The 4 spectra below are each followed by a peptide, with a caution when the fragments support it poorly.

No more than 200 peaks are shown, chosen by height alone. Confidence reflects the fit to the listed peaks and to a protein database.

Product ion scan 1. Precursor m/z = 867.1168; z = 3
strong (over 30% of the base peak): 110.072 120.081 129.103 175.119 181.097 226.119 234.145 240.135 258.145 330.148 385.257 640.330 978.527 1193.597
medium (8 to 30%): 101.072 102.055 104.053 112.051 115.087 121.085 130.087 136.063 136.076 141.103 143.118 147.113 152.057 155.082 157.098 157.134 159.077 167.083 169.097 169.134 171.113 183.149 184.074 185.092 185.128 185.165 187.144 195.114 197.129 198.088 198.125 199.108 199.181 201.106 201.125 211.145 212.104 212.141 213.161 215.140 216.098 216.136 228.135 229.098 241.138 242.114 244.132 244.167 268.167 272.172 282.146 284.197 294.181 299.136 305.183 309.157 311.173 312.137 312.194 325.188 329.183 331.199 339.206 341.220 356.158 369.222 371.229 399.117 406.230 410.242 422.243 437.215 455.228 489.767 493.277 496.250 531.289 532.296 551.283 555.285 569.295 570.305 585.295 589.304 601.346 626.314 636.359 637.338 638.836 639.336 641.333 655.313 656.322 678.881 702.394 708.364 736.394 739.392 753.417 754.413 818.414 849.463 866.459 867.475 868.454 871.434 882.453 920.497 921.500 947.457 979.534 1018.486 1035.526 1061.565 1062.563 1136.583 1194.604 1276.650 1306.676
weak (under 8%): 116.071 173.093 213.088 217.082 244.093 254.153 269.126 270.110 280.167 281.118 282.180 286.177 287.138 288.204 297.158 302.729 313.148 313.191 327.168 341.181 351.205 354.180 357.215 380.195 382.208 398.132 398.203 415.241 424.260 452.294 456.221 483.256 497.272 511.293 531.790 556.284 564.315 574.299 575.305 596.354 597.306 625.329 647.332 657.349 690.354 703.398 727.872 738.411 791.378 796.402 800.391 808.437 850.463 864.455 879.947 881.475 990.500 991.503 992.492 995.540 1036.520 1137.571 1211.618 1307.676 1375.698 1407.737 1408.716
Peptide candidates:
#1 GSIINTASVVALVGSAT(+79.97)PQLAYTASK [medium, 75%]
#2 GSIINTASVVALVGS(+79.97)ATPQLAYTASK [very low, 10%]
#3 something else [very low, 15%]
Assigned peaks for the first candidate: 101.072 is Q immonium | 129.103 is y1-H2O | 130.087 is y1-NH3 | 136.076 is Y immonium | 147.113 is y1 | 198.088 is internal GSA-H2O | 216.098 is internal GSA | 216.136 is y2-H2O | 234.145 is y2 | 240.135 is b3-H2O | 241.138 is b3-H2O 13C | 258.145 is b3 | 268.167 is internal SVV-H2O | 269.126 is internal NTA-H2O | 284.197 is internal VAL | 286.177 is internal SVV | 287.138 is internal NTA | 305.183 is y3 | 311.173 is internal INT-H2O | 329.183 is internal INT | 339.206 is internal PQL | 341.220 is internal IIN | 357.215 is internal ASVV | 371.229 is b4 | 406.230 is y4 | 410.242 is internal PQLA | 489.767 is y9^2+ | 531.289 is y10-H3PO4^2+ | 531.790 is y10-H3PO4^2+ 13C | 532.296 is y10-H3PO4^2+ 13C2 | 551.283 is y5-H2O | 569.295 is y5 | 638.836 is y13-H3PO4^2+ | 639.336 is y13-H3PO4^2+ 13C | 640.330 is y6 | 641.333 is y6 13C | 736.394 is y7-NH3 | 753.417 is y7 | 864.455 is y8-NH3 | 881.475 is y8 | 978.527 is y9 | 979.534 is y9 13C | 1061.565 is y10-H3PO4 | 1062.563 is y10-H3PO4 13C | 1276.650 is y13-H3PO4

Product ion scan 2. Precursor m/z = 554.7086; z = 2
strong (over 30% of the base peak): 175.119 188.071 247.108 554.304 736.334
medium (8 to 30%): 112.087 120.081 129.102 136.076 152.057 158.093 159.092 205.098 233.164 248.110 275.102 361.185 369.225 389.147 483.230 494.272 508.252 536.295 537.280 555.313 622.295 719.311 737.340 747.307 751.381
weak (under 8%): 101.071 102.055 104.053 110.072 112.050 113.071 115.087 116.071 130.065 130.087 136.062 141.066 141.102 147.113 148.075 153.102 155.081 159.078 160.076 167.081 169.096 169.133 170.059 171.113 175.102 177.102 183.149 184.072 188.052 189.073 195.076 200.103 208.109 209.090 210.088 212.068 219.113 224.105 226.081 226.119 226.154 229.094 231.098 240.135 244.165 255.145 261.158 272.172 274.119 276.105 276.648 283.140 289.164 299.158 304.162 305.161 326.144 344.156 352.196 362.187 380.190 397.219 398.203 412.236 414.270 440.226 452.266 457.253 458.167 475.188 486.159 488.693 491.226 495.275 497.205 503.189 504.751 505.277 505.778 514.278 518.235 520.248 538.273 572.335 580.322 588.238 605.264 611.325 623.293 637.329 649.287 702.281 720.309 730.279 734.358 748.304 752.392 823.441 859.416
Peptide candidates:
#1 (+42.01)-S(+79.97)YNNFGER [high, 99%]
Assigned peaks: 102.055 is E immonium | 112.087 is R-NH3 immonium | 120.081 is F immonium | 136.076 is Y immonium | 158.093 is y1-NH3 | 175.119 is y1 | 275.102 is b2-H3PO4 | 276.105 is b2-H3PO4 13C | 304.162 is y2 | 344.156 is y3-NH3 | 361.185 is y3 | 362.187 is y3 13C | 389.147 is b3-H3PO4 | 491.226 is y4-NH3 | 503.189 is b4-H3PO4 | 508.252 is y4 | 605.264 is y5-NH3 | 622.295 is y5 | 623.293 is y5 13C | 719.311 is y6-NH3 | 720.309 is y6-NH3 13C | 736.334 is y6 | 737.340 is y6 13C

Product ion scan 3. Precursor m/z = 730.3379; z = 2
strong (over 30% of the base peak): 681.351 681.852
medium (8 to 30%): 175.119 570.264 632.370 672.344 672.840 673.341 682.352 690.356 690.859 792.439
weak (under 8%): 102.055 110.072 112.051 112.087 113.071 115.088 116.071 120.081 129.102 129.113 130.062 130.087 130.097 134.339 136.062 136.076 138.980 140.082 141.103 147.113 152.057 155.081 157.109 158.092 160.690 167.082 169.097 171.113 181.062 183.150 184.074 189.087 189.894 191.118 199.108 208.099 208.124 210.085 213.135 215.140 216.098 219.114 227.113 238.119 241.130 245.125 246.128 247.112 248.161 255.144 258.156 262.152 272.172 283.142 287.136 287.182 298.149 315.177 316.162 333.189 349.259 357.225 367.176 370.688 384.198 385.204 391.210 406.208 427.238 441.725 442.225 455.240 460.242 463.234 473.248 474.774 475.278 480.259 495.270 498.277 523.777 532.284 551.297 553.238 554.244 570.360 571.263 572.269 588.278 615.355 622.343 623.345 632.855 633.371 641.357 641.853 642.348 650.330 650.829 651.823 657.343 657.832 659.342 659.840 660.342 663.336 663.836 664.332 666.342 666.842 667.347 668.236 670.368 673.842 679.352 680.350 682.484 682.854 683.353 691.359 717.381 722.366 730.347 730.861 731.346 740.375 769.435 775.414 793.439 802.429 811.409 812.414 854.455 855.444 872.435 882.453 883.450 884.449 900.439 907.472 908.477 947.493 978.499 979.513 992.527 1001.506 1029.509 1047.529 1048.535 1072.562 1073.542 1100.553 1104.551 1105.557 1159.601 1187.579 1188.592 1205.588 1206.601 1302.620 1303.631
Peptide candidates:
#1 RTGS(+79.97)ADIGAAFASR [low, 60%]
#2 RT(+79.97)GSADIGAAFASR [very low, 35%]
Assigned peaks for the first candidate: 112.087 is R-NH3 immonium | 120.081 is F immonium | 129.113 is a1 | 157.109 is y1-H2O | 158.092 is y1-NH3 | 171.113 is internal IG | 175.119 is y1 | 191.118 is internal AF-CO | 219.114 is internal AF | 241.130 is b2-NH3 | 245.125 is y2-NH3 | 246.128 is y2-NH3 13C | 258.156 is b2 | 262.152 is y2 | 287.182 is a3 | 298.149 is b3-NH3 | 315.177 is b3 | 316.162 is y3-NH3 | 333.189 is y3 | 370.688 is b8-H3PO4^2+ | 384.198 is b4-H3PO4 | 385.204 is b4-H3PO4 13C | 406.208 is b9-H3PO4^2+ | 441.725 is b10-H3PO4^2+ | 442.225 is b10-H3PO4^2+ 13C | 455.240 is b5-H3PO4 | 463.234 is y4-NH3 | 480.259 is y4 | 551.297 is y5 | 570.264 is b6-H3PO4 | 571.263 is b6-H3PO4 13C | 572.269 is b6-H3PO4 13C2 | 622.343 is y6 | 668.236 is b6 | 679.352 is y7 | 680.350 is y7 13C | 681.351 is prec-H3PO4^2+ | 681.852 is prec-H3PO4^2+ 13C | 682.352 is prec-H3PO4^2+ 13C2 | 682.854 is prec-H3PO4^2+ 13C3 | 740.375 is b8-H3PO4 | 775.414 is y8-NH3 | 792.439 is y8 | 793.439 is y8 13C | 811.409 is b9-H3PO4 | 812.414 is b9-H3PO4 13C | 882.453 is b10-H3PO4 | 883.450 is b10-H3PO4 13C | 884.449 is b10-H3PO4 13C2 | 907.472 is y9 | 908.477 is y9 13C | 978.499 is y10 | 1029.509 is b11-H3PO4 | 1047.529 is y11-H3PO4 | 1048.535 is y11-H3PO4 13C | 1100.553 is b12-H3PO4 | 1104.551 is y12-H3PO4 | 1105.557 is y12-H3PO4 13C | 1187.579 is b13-H3PO4 | 1188.592 is b13-H3PO4 13C | 1205.588 is y13-H3PO4 | 1206.601 is y13-H3PO4 13C

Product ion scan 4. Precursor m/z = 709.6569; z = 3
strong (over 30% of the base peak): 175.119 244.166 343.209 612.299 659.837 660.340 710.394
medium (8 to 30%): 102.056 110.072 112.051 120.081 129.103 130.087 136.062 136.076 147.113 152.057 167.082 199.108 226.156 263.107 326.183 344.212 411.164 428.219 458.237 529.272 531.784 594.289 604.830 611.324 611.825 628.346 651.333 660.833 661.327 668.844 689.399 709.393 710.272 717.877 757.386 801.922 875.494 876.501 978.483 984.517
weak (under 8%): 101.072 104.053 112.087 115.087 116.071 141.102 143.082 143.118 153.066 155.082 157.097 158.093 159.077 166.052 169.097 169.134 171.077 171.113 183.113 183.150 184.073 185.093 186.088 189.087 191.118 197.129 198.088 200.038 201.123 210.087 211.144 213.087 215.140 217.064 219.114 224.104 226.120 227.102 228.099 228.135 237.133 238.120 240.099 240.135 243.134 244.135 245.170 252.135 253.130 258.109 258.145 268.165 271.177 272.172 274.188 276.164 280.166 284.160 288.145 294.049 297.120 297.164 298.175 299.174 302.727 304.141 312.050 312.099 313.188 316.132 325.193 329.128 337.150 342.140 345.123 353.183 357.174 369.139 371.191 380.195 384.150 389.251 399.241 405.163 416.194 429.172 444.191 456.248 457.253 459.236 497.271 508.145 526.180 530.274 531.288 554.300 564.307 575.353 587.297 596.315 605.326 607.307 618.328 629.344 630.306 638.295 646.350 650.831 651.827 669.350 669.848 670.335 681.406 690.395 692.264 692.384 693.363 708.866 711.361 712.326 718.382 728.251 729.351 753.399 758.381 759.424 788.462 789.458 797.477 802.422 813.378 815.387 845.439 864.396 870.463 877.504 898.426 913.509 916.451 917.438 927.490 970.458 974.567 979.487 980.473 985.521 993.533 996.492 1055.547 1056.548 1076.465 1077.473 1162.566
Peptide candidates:
#1 STSTS(+79.97)PSVSSAAGGLEVADPAR [low, 55%]
#2 STS(+79.97)TSPSVSSAAGGLEVADPAR [very low, 10%]
#3 STSTSPS(+79.97)VSSAAGGLEVADPAR [very low, 10%]
#4 STST(+79.97)SPSVSSAAGGLEVADPAR [very low, 10%]
#5 something else [very low, 15%]
Assigned peaks for the first candidate: 102.056 is E immonium | 112.087 is R-NH3 immonium | 158.093 is y1-NH3 | 171.077 is b2-H2O | 175.119 is y1 | 186.088 is internal AGG | 189.087 is b2 | 228.135 is internal GGL | 258.109 is b3-H2O | 284.160 is internal PSV | 299.174 is internal AGGL | 326.183 is y3-NH3 | 343.209 is y3 | 344.212 is y3 13C | 357.174 is internal GGLE | 371.191 is internal PSVS | 458.237 is y4 | 459.236 is y4 13C | 529.272 is y5 | 530.274 is y5 13C | 607.307 is y13^2+ | 611.324 is y6-NH3 | 628.346 is y6 | 629.344 is y6 13C | 650.831 is y14^2+ | 728.251 is b7 | 729.351 is b8-H3PO4 | 757.386 is y7 | 870.463 is y8 | 927.490 is y9 | 984.517 is y10 | 985.521 is y10 13C | 1055.547 is y11 | 1056.548 is y11 13C

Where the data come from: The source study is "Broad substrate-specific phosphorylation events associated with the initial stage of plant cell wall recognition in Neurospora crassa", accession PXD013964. Sample organism: Neurospora crassa. The sample was digested using trypsin. The instrument was Q Exactive.